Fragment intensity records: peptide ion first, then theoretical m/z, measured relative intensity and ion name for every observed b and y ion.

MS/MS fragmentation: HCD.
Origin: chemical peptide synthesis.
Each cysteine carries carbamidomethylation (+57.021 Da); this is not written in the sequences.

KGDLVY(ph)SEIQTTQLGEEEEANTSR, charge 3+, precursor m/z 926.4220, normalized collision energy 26
#1 m/z=175.1190 rel_int=40 id=y1
#2 m/z=262.1510 rel_int=70 id=y2
#3 m/z=363.1987 rel_int=90 id=y3
#4 m/z=477.2416 rel_int=90 id=y4
#5 m/z=513.3031 rel_int=90 id=b5
#6 m/z=543.2494 rel_int=90 id=b9^2
#7 m/z=548.2787 rel_int=150 id=y5
#8 m/z=607.2787 rel_int=110 id=b10^2
#9 m/z=617.7809 rel_int=80 id=y11^2
#10 m/z=657.8025 rel_int=120 id=b11^2
#11 m/z=677.3213 rel_int=170 id=y6
#12 m/z=756.3328 rel_int=80 id=b6
#13 m/z=772.3557 rel_int=70 id=b13^2
#14 m/z=806.3639 rel_int=240 id=y7
#15 m/z=828.8976 rel_int=250 id=b14^2
#16 m/z=903.4292 rel_int=40 id=y16^2
#17 m/z=935.4065 rel_int=280 id=y8
#18 m/z=972.4074 rel_int=200 id=b8
#19 m/z=1064.4491 rel_int=190 id=y9
#20 m/z=1085.4915 rel_int=330 id=b9
#21 m/z=1121.4706 rel_int=999 id=y10
#22 m/z=1213.5500 rel_int=220 id=b10
#23 m/z=1234.5546 rel_int=350 id=y11
#24 m/z=1314.5978 rel_int=120 id=b11
#25 m/z=1362.6132 rel_int=140 id=y12
#26 m/z=1543.7040 rel_int=50 id=b13

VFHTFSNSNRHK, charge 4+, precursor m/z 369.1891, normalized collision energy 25
#1 m/z=147.1128 rel_int=84 id=y1
#2 m/z=321.1775 rel_int=42 id=y5^2
#3 m/z=378.1990 rel_int=42 id=y6^2
#4 m/z=384.2030 rel_int=63 id=b3
#5 m/z=409.8708 rel_int=410 id=y10^3
#6 m/z=421.7150 rel_int=242 id=y7^2
#7 m/z=458.8936 rel_int=999 id=y11^3
#8 m/z=485.2507 rel_int=21 id=b4
#9 m/z=495.2492 rel_int=179 id=y8^2
#10 m/z=545.7731 rel_int=768 id=y9^2
#11 m/z=554.3157 rel_int=42 id=y4
#12 m/z=614.3025 rel_int=95 id=y10^2
#13 m/z=641.3478 rel_int=53 id=y5
#14 m/z=755.3907 rel_int=21 id=y6
#15 m/z=842.4227 rel_int=74 id=y7

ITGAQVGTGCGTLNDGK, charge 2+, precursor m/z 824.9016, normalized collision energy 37
#1 m/z=147.1128 rel_int=97 id=y1
#2 m/z=204.1343 rel_int=644 id=y2
#3 m/z=215.1390 rel_int=483 id=b2
#4 m/z=272.1605 rel_int=408 id=b3
#5 m/z=319.1612 rel_int=473 id=y3
#6 m/z=343.1976 rel_int=322 id=b4
#7 m/z=433.2041 rel_int=999 id=y4
#8 m/z=461.2084 rel_int=54 id=y9^2
#9 m/z=471.2562 rel_int=172 id=b5
#10 m/z=546.2882 rel_int=559 id=y5
#11 m/z=570.3246 rel_int=54 id=b6
#12 m/z=647.3359 rel_int=193 id=y6
#13 m/z=704.3574 rel_int=473 id=y7
#14 m/z=864.3880 rel_int=204 id=y8
#15 m/z=921.4095 rel_int=526 id=y9
#16 m/z=1022.4572 rel_int=226 id=y10
#17 m/z=1079.4786 rel_int=881 id=y11
#18 m/z=1178.5470 rel_int=311 id=y12
#19 m/z=1306.6056 rel_int=21 id=y13
#20 m/z=1434.6642 rel_int=32 id=y15

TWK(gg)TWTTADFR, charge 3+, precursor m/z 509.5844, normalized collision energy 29
#1 m/z=175.1190 rel_int=90 id=y1
#2 m/z=288.1343 rel_int=380 id=b2
#3 m/z=305.1532 rel_int=100 id=y5^2
#4 m/z=322.1874 rel_int=999 id=y2
#5 m/z=355.6770 rel_int=30 id=y6^2
#6 m/z=409.2032 rel_int=30 id=b5^2
#7 m/z=437.2143 rel_int=310 id=y3
#8 m/z=508.2514 rel_int=559 id=y4
#9 m/z=530.2722 rel_int=210 id=b3
#10 m/z=609.2991 rel_int=919 id=y5
#11 m/z=620.3094 rel_int=110 id=y9^2
#12 m/z=631.3198 rel_int=140 id=b4
#13 m/z=710.3468 rel_int=569 id=y6
#14 m/z=713.3491 rel_int=30 id=y10^2
#15 m/z=817.3992 rel_int=80 id=b5
#16 m/z=896.4261 rel_int=170 id=y7
#17 m/z=918.4468 rel_int=50 id=b6
#18 m/z=997.4738 rel_int=80 id=y8

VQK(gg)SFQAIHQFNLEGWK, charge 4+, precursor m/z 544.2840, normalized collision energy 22
#1 m/z=147.1128 rel_int=50 id=y1
#2 m/z=228.1343 rel_int=280 id=b2
#3 m/z=235.6397 rel_int=30 id=b3^2
#4 m/z=279.1557 rel_int=30 id=b4^2
#5 m/z=316.6738 rel_int=60 id=y5^2
#6 m/z=352.6899 rel_int=180 id=b5^2
#7 m/z=390.2136 rel_int=300 id=y3
#8 m/z=416.7192 rel_int=290 id=b6^2
#9 m/z=427.8948 rel_int=50 id=b10^3
#10 m/z=452.2378 rel_int=100 id=b7^2
#11 m/z=470.2722 rel_int=40 id=b3
#12 m/z=490.9211 rel_int=30 id=y12^3
#13 m/z=511.2587 rel_int=20 id=y8^2
#14 m/z=514.9319 rel_int=180 id=b12^3
#15 m/z=519.2562 rel_int=440 id=y4
#16 m/z=539.9439 rel_int=70 id=y13^3
#17 m/z=552.6266 rel_int=70 id=b13^3
#18 m/z=557.3042 rel_int=70 id=b4
#19 m/z=577.3093 rel_int=110 id=b9^2
#20 m/z=579.7881 rel_int=160 id=y9^2
#21 m/z=632.3402 rel_int=220 id=y5
#22 m/z=636.3302 rel_int=210 id=y10^2
#23 m/z=641.3386 rel_int=90 id=b10^2
#24 m/z=649.6672 rel_int=719 id=y15^3
#25 m/z=671.8488 rel_int=999 id=y11^2
#26 m/z=692.3535 rel_int=140 id=y16^3
#27 m/z=704.3726 rel_int=60 id=b5
#28 m/z=714.8727 rel_int=140 id=b11^2
#29 m/z=735.8781 rel_int=549 id=y12^2
#30 m/z=746.3832 rel_int=100 id=y6
#31 m/z=771.8942 rel_int=480 id=b12^2
#32 m/z=809.4122 rel_int=80 id=y13^2
#33 m/z=828.4363 rel_int=190 id=b13^2
#34 m/z=852.9283 rel_int=70 id=y14^2
#35 m/z=893.4516 rel_int=70 id=y7
#36 m/z=1021.5101 rel_int=30 id=y8

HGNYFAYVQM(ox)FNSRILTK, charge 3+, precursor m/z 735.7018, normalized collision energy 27
#1 m/z=147.1128 rel_int=285 id=y1
#2 m/z=195.0876 rel_int=571 id=b2
#3 m/z=248.1605 rel_int=428 id=y2
#4 m/z=309.1306 rel_int=143 id=b3
#5 m/z=361.2445 rel_int=143 id=y3
#6 m/z=427.1850 rel_int=143 id=b7^2
#7 m/z=472.1939 rel_int=143 id=b4
#8 m/z=476.7192 rel_int=285 id=b8^2
#9 m/z=627.3372 rel_int=143 id=y10^2
#10 m/z=690.2994 rel_int=571 id=b6
#11 m/z=793.9216 rel_int=143 id=y13^2
#12 m/z=831.5047 rel_int=143 id=y7
#13 m/z=853.3628 rel_int=714 id=b7
#14 m/z=867.4558 rel_int=285 id=y14^2
#15 m/z=922.9305 rel_int=285 id=b15^2
#16 m/z=948.9875 rel_int=143 id=y15^2
#17 m/z=952.4312 rel_int=285 id=b8
#18 m/z=978.5731 rel_int=285 id=y8
#19 m/z=979.4725 rel_int=428 id=b16^2
#20 m/z=1006.0089 rel_int=428 id=y16^2
#21 m/z=1029.9963 rel_int=285 id=b17^2
#22 m/z=1034.5197 rel_int=999 id=y17^2
#23 m/z=1125.6085 rel_int=143 id=y9

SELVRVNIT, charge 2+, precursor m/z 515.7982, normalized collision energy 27
#1 m/z=120.0655 rel_int=370 id=y1
#2 m/z=217.0819 rel_int=859 id=b2
#3 m/z=233.1496 rel_int=100 id=y2
#4 m/z=330.1660 rel_int=230 id=b3
#5 m/z=347.1925 rel_int=20 id=y3
#6 m/z=399.7271 rel_int=310 id=b7^2
#7 m/z=407.7609 rel_int=50 id=y7^2
#8 m/z=429.2344 rel_int=40 id=b4
#9 m/z=446.2609 rel_int=10 id=y4
#10 m/z=456.2691 rel_int=160 id=b8^2
#11 m/z=585.3355 rel_int=150 id=b5
#12 m/z=602.3621 rel_int=300 id=y5
#13 m/z=684.4039 rel_int=170 id=b6
#14 m/z=701.4304 rel_int=529 id=y6
#15 m/z=798.4468 rel_int=989 id=b7
#16 m/z=814.5145 rel_int=999 id=y7
#17 m/z=911.5309 rel_int=490 id=b8
#18 m/z=943.5571 rel_int=10 id=y8

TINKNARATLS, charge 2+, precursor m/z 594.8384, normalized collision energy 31
#1 m/z=106.0499 rel_int=50 id=y1
#2 m/z=215.1390 rel_int=480 id=b2
#3 m/z=219.1339 rel_int=80 id=y2
#4 m/z=329.1819 rel_int=150 id=b3
#5 m/z=399.7327 rel_int=50 id=b7^2
#6 m/z=430.7511 rel_int=120 id=y8^2
#7 m/z=435.2512 rel_int=220 id=b8^2
#8 m/z=485.7751 rel_int=220 id=b9^2
#9 m/z=487.7725 rel_int=999 id=y9^2
#10 m/z=542.3171 rel_int=310 id=b10^2
#11 m/z=544.3146 rel_int=140 id=y10^2
#12 m/z=547.3198 rel_int=60 id=y5
#13 m/z=571.3198 rel_int=50 id=b5
#14 m/z=618.3569 rel_int=200 id=y6
#15 m/z=732.3999 rel_int=679 id=y7
#16 m/z=860.4948 rel_int=360 id=y8
#17 m/z=869.4952 rel_int=150 id=b8
#18 m/z=970.5428 rel_int=60 id=b9
#19 m/z=974.5378 rel_int=959 id=y9
#20 m/z=1083.6270 rel_int=40 id=b10

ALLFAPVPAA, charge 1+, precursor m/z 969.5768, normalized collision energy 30
#1 m/z=185.1284 rel_int=70 id=b2
#2 m/z=258.1448 rel_int=999 id=y3
#3 m/z=298.2125 rel_int=270 id=b3
#4 m/z=445.2809 rel_int=170 id=b4
#5 m/z=454.2660 rel_int=180 id=y5
#6 m/z=516.3181 rel_int=140 id=b5
#7 m/z=525.3031 rel_int=60 id=y6
#8 m/z=613.3708 rel_int=150 id=b6
#9 m/z=712.4392 rel_int=60 id=b7

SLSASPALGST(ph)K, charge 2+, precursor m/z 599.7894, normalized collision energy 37
#1 m/z=147.1128 rel_int=440 id=y1
#2 m/z=201.1234 rel_int=999 id=b2
#3 m/z=288.1554 rel_int=300 id=b3
#4 m/z=359.1925 rel_int=100 id=b4
#5 m/z=472.1803 rel_int=410 id=y4
#6 m/z=585.2643 rel_int=190 id=y5
#7 m/z=753.3542 rel_int=470 id=y7
#8 m/z=784.4199 rel_int=270 id=b9
#9 m/z=840.3863 rel_int=220 id=y8
#10 m/z=911.4234 rel_int=180 id=y9
#11 m/z=998.4554 rel_int=350 id=y10

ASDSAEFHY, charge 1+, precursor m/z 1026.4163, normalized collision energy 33
#1 m/z=159.0764 rel_int=40 id=b2
#2 m/z=274.1034 rel_int=40 id=b3
#3 m/z=319.1401 rel_int=999 id=y2
#4 m/z=361.1354 rel_int=80 id=b4
#5 m/z=432.1725 rel_int=110 id=b5
#6 m/z=466.2085 rel_int=300 id=y3
#7 m/z=561.2151 rel_int=190 id=b6
#8 m/z=595.2511 rel_int=90 id=y4
#9 m/z=666.2882 rel_int=40 id=y5
#10 m/z=708.2835 rel_int=90 id=b7
#11 m/z=753.3203 rel_int=110 id=y6
#12 m/z=845.3424 rel_int=240 id=b8
#13 m/z=868.3472 rel_int=20 id=y7
#14 m/z=955.3792 rel_int=20 id=y8

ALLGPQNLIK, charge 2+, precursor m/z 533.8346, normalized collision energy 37
#1 m/z=147.1128 rel_int=220 id=y1
#2 m/z=185.1284 rel_int=879 id=b2
#3 m/z=260.1969 rel_int=90 id=y2
#4 m/z=298.2125 rel_int=50 id=b3
#5 m/z=355.2340 rel_int=30 id=b4
#6 m/z=356.7213 rel_int=410 id=y6^2
#7 m/z=373.2809 rel_int=70 id=y3
#8 m/z=385.2320 rel_int=80 id=y7^2
#9 m/z=441.7740 rel_int=30 id=y8^2
#10 m/z=487.3239 rel_int=200 id=y4
#11 m/z=615.3824 rel_int=110 id=y5
#12 m/z=712.4352 rel_int=430 id=y6
#13 m/z=769.4567 rel_int=999 id=y7
#14 m/z=882.5407 rel_int=340 id=y8

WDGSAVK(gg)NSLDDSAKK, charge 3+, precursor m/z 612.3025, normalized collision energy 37
#1 m/z=147.1128 rel_int=390 id=y1
#2 m/z=275.2078 rel_int=480 id=y2
#3 m/z=302.1135 rel_int=130 id=b2
#4 m/z=346.2449 rel_int=180 id=y3
#5 m/z=359.1350 rel_int=60 id=b3
#6 m/z=433.2769 rel_int=480 id=y4
#7 m/z=548.3038 rel_int=559 id=y5
#8 m/z=610.3175 rel_int=260 id=y10^2
#9 m/z=616.2725 rel_int=80 id=b6
#10 m/z=659.8517 rel_int=80 id=y11^2
#11 m/z=663.3308 rel_int=929 id=y6
#12 m/z=695.3702 rel_int=40 id=y12^2
#13 m/z=767.3970 rel_int=40 id=y14^2
#14 m/z=776.4149 rel_int=460 id=y7
#15 m/z=824.9105 rel_int=50 id=y15^2
#16 m/z=863.4469 rel_int=719 id=y8
#17 m/z=977.4898 rel_int=999 id=y9
#18 m/z=1219.6277 rel_int=410 id=y10
#19 m/z=1318.6962 rel_int=70 id=y11

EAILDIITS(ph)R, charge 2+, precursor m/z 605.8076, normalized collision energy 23
#1 m/z=175.1190 rel_int=90 id=y1
#2 m/z=201.0870 rel_int=310 id=b2
#3 m/z=314.1711 rel_int=390 id=b3
#4 m/z=342.1173 rel_int=80 id=y2
#5 m/z=427.2551 rel_int=170 id=b4
#6 m/z=443.1650 rel_int=220 id=y3
#7 m/z=449.2257 rel_int=50 id=y7^2
#8 m/z=505.7677 rel_int=210 id=y8^2
#9 m/z=542.2820 rel_int=140 id=b5
#10 m/z=556.2491 rel_int=539 id=y4
#11 m/z=655.3661 rel_int=140 id=b6
#12 m/z=669.3331 rel_int=400 id=y5
#13 m/z=784.3600 rel_int=999 id=y6
#14 m/z=897.4442 rel_int=749 id=y7
#15 m/z=1010.5282 rel_int=220 id=y8